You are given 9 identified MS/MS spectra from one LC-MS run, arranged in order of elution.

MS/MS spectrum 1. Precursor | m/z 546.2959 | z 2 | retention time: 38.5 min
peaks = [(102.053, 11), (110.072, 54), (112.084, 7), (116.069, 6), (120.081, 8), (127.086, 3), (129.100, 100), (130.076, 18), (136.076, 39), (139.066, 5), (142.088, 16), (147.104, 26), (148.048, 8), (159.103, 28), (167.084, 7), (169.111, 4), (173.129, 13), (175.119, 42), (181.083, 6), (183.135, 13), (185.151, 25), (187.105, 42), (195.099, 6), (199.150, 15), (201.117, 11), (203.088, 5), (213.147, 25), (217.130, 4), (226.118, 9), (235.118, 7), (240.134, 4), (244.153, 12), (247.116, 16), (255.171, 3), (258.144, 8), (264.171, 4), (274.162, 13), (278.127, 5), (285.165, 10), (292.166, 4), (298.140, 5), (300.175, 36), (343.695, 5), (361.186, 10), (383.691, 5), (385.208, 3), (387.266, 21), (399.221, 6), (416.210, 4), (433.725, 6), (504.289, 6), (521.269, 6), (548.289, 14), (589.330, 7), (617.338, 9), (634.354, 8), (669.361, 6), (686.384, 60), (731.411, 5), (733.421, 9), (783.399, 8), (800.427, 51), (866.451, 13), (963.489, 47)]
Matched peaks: 175.119: y1 +R; 589.330: y5; 686.384: y6 +P; 343.695: y6++; 800.427: y7 +N; 963.489: y8 +Y; 292.166: b2 +KY; 669.361: y6-NH3; 783.399: y7-NH3; 264.171: a2; 136.076: Imm-Y
Candidate sequences:
  KYNPSDIVR - confident, 99%

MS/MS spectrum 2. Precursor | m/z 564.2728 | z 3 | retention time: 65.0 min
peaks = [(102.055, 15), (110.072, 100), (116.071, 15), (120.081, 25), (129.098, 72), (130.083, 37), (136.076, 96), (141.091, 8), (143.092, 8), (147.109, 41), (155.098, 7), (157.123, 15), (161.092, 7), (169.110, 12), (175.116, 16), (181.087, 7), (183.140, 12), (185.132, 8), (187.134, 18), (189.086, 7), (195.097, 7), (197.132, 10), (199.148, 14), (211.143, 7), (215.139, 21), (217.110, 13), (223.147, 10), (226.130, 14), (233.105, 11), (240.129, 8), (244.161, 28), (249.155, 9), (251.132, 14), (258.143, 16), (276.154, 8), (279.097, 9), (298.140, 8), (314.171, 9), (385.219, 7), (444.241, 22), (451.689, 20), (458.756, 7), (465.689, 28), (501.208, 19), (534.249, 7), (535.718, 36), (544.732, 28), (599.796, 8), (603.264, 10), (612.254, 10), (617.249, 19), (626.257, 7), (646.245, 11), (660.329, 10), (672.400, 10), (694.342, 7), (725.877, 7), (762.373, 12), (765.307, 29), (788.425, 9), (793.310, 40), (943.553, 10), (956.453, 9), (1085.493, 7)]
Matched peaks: 175.116: y1 +R; 762.373: y7; 956.453: y9 +GH; 1085.493: y10 +E; 599.796: y11++ +L; 279.097: b2 +YD; 534.249: y10-H2O++; 258.143: int IGS; 102.055: Imm-E; 110.072: Imm-H; 136.076: Imm-Y
Candidate sequences:
  YDTILEGHTDNIGSR - probable, 90%

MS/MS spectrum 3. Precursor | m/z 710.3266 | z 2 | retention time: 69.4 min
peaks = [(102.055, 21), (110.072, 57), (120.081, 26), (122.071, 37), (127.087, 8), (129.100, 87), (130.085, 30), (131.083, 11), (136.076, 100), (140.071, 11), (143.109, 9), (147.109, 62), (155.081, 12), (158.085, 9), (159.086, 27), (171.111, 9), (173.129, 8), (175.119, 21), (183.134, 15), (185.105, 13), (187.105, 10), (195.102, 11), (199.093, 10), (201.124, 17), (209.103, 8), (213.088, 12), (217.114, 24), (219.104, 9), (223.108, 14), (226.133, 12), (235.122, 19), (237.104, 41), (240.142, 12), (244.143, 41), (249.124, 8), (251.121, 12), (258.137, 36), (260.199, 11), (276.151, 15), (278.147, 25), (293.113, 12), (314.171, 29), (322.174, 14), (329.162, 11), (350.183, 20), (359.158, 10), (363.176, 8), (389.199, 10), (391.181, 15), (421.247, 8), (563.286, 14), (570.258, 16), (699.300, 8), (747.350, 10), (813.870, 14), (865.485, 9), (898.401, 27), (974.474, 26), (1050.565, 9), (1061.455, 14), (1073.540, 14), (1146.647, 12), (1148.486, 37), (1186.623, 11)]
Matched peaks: 570.258: y4; 699.300: y5 +E; 898.401: y7 +AQ; 1061.455: y8 +Y; 1148.486: y9 +S; 130.085: y1-NH3; 131.083: a2; 102.055: Imm-E; 136.076: Imm-Y
Candidate sequences:
  TGISYAQEYEMK - probable, 90%

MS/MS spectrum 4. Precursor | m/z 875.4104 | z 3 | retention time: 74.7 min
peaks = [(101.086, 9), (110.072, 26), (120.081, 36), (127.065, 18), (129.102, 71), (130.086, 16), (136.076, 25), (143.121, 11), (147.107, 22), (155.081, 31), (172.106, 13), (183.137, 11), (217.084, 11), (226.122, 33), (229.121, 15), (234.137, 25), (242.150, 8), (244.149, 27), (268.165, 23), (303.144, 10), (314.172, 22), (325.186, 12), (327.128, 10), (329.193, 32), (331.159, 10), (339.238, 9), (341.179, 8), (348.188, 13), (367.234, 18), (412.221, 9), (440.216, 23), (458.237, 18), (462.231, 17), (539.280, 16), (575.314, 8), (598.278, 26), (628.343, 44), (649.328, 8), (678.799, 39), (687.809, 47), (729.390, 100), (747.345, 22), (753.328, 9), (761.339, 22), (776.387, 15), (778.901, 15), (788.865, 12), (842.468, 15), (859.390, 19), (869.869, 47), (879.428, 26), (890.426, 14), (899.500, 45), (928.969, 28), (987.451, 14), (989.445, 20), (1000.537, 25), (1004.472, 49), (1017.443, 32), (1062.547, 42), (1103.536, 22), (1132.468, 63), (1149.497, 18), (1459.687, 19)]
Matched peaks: 348.188: y3 +NSK; 462.231: y4 +N; 575.314: y5 +L; 776.387: y7 +SN; 890.426: y8 +N; 1004.472: y9 +N; 1103.536: y10 +V; 1017.443: b8; 1132.468: b9 +D; 687.809: b11++ +KN; 761.339: b12++ +F; 129.102: y1-H2O; 130.086: y1-NH3; 331.159: y3-NH3; 987.451: y9-NH3; 303.144: b2-NH3; 678.799: b11-H2O++; 859.390: b14-NH3++; 989.445: a8; 120.081: Imm-F; 136.076: Imm-Y
Candidate sequences:
  YRYDTGNFDKNFVNNSNLNNSK - probable, 90%

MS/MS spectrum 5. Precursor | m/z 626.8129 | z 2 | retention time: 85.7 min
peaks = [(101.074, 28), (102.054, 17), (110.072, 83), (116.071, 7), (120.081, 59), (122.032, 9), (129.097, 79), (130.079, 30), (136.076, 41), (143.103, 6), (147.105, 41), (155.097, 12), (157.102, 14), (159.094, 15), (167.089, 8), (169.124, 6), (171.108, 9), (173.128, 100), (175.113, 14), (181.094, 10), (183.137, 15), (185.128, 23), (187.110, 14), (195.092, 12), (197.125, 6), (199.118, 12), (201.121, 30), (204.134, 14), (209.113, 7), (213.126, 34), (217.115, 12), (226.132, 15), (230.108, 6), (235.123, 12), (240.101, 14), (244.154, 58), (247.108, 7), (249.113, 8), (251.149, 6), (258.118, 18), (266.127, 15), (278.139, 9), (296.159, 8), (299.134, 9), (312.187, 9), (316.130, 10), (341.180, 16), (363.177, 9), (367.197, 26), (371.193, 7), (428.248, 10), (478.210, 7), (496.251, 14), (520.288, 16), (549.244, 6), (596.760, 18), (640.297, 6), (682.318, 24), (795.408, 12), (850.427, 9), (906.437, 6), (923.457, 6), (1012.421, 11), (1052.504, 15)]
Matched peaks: 204.134: y2 +GK; 367.197: y3 +Y; 682.318: y5 +WE; 795.408: y6 +I; 923.457: y7 +Q; 1052.504: y8 +E; 201.121: b2 +TV; 187.110: y2-NH3; 906.437: y7-NH3; 173.128: a2; 371.193: int EQI; 102.054: Imm-E; 136.076: Imm-Y; 159.094: Imm-W
Candidate sequences:
  TVEQIWEYGK - confident, 99%

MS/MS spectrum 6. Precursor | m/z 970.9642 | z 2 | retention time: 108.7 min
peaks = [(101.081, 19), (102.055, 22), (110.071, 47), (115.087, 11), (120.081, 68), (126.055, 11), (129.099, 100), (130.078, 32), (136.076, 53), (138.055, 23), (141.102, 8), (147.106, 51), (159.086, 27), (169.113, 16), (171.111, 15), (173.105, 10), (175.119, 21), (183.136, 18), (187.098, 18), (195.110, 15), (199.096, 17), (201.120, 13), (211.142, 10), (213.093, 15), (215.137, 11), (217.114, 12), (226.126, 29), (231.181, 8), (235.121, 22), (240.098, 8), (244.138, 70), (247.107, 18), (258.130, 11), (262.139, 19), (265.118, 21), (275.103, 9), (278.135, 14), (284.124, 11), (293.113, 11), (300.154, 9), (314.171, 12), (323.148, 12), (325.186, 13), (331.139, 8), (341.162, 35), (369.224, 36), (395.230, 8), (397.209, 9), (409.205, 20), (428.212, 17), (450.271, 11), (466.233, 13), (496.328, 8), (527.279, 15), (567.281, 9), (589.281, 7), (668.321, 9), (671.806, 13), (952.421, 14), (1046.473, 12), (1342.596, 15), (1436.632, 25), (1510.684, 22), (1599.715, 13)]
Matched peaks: 262.139: y2 +DK; 409.205: y3 +F; 466.233: y4 +G; 567.281: y5 +T; 668.321: y6 +T; 1436.632: y12; 1599.715: y13 +Y; 211.142: b2-NH3; 325.186: b3-NH3; 102.055: Imm-E; 120.081: Imm-F; 136.076: Imm-Y
Candidate sequences:
  KVNYEFLDTYTTGFDK - probable, 90%

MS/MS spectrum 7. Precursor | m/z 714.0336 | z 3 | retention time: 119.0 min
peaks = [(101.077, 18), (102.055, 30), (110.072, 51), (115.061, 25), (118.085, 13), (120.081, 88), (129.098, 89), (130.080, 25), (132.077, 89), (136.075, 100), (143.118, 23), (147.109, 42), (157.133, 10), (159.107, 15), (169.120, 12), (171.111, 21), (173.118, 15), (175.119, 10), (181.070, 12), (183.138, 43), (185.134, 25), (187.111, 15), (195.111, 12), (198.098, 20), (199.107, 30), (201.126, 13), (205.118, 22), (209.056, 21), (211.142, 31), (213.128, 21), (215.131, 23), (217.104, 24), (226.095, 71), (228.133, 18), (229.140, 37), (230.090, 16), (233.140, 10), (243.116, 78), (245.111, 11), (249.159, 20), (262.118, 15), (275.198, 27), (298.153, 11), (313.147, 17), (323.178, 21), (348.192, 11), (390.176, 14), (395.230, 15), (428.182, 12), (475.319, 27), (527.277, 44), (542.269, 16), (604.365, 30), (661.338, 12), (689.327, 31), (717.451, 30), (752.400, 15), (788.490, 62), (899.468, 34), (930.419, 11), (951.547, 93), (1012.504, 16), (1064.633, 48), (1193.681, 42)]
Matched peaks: 475.319: y4; 604.365: y5 +E; 717.451: y6 +I; 788.490: y7 +A; 951.547: y8 +Y; 1064.633: y9 +I; 1193.681: y10 +E; 390.176: b3 +NQF; 348.192: int IYA; 102.055: Imm-E; 120.081: Imm-F; 136.075: Imm-Y
Candidate sequences:
  NQFNTDNLEIYAIESIKK - probable, 85%

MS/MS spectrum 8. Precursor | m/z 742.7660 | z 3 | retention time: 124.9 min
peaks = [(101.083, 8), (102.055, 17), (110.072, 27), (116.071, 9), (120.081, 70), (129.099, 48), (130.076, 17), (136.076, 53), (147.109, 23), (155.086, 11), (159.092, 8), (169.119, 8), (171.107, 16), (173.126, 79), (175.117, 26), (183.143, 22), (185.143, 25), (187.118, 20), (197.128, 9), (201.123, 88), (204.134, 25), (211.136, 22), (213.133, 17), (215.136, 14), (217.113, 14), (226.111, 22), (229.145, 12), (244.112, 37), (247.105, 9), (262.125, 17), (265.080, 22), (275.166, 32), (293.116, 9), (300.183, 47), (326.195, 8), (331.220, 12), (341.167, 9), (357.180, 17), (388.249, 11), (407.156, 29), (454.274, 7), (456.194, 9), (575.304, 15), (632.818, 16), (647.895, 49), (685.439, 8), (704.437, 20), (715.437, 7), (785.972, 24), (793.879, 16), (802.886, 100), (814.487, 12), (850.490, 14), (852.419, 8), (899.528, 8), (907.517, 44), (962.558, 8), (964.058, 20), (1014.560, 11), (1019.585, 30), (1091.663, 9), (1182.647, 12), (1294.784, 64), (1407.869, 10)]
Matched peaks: 204.134: y2 +GK; 1294.784: y13; 647.895: y13++; 1407.869: y14 +L; 704.437: y14++; 785.972: y15++ +Y; 850.490: y16++ +E; 907.517: y17++ +N; 964.058: y18++ +I; 201.123: b2 +SL; 173.126: a2; 357.180: int INE; 407.156: int NEY; 454.274: int VRPT; 102.055: Imm-E; 136.076: Imm-Y
Candidate sequences:
  SLVINEYLPSGVRPTLVIAGK - probable, 90%

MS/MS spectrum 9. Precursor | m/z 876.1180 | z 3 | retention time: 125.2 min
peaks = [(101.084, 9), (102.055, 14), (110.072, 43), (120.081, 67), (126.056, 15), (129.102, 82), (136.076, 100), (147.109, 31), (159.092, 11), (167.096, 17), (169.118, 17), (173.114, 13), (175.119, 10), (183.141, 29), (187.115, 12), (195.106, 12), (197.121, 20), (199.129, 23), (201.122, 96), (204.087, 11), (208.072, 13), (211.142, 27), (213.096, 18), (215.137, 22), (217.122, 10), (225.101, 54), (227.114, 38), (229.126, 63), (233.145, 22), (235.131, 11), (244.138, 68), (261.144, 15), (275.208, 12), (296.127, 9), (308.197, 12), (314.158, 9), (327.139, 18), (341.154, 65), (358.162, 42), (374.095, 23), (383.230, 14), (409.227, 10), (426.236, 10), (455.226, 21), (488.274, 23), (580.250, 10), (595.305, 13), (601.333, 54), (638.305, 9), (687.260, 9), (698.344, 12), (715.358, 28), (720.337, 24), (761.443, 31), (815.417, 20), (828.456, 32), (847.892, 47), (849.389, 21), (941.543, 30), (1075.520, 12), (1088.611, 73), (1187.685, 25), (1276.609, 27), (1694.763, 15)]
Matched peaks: 275.208: y2 +KK; 601.333: y5 +PND; 828.456: y7 +LN; 941.543: y8 +L; 1088.611: y9 +F; 1187.685: y10 +V; 358.162: b3 +DLE; 815.417: b7; 1075.520: b9 +PY; 1276.609: b11 +SN; 720.337: b12++ +Y; 129.102: y1-H2O; 698.344: y6-NH3; 201.122: a2; 455.226: int PNDK; 102.055: Imm-E; 120.081: Imm-F; 136.076: Imm-Y
Candidate sequences:
  DLEIDKTPYSNYVFLLNPNDKK - probable, 90%

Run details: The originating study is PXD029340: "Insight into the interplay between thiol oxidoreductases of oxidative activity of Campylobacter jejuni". Sample: Campylobacter jejuni subsp. jejuni 81116. The study characterises the oxidative Dsb disulfide-bond system of Campylobacter jejuni, combining structural and biochemical work on two monomeric DsbA proteins. Comparative proteomics of periplasmic extracts compared wild-type cells with a double mutant lacking DsbA1 and C8J_1298, with three biological replicates each, to identify Dsb substrates. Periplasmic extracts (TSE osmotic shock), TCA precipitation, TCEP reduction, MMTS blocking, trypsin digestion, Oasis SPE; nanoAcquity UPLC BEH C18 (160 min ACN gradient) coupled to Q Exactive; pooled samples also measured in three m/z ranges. Experimental condition: strain: 81116; genome: CP000814; material: cells; extract: periplasmic proteins (osmotic shock, TCA precipitation); medium: BHI with 5% fetal bovine serum; time: 16-18 h; setting: microaerobic, 37 °C. Proteolysis: trypsin. What were the spectra measured on? Q Exactive.